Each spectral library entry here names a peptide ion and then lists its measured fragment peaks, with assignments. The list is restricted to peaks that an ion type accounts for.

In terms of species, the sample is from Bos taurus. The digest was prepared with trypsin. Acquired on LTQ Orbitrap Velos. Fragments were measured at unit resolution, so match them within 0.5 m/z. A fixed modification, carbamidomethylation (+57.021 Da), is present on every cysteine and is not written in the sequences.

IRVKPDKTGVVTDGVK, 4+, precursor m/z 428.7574
303.27	39	y3
497.37	23	b4
519.28	100	y5
520.24	25	y5 isotope
547.99	80	b10++
597.57	45	b11++
618.35	27	y6
Estimated confidence: 99%

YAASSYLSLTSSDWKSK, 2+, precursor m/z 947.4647
548.28	31	y4
626.35	6	y11++
663.42	6	y5
738.32	8	b7-H2O
750.47	14	y6
751.42	9	y6 isotope
794.79	19	y14++
830.59	29	y15++
837.36	28	y7
838.43	11	y7 isotope
920.38	14	y8-H2O
1051.47	34	y9
1052.55	13	y9 isotope
1138.54	100	y10
1139.52	38	y10 isotope
1251.60	42	y11
1252.61	15	y11 isotope
1414.61	15	y12
1415.74	12	y12 isotope
1501.65	11	y13
1502.54	5	y13 isotope
Estimated confidence: 99%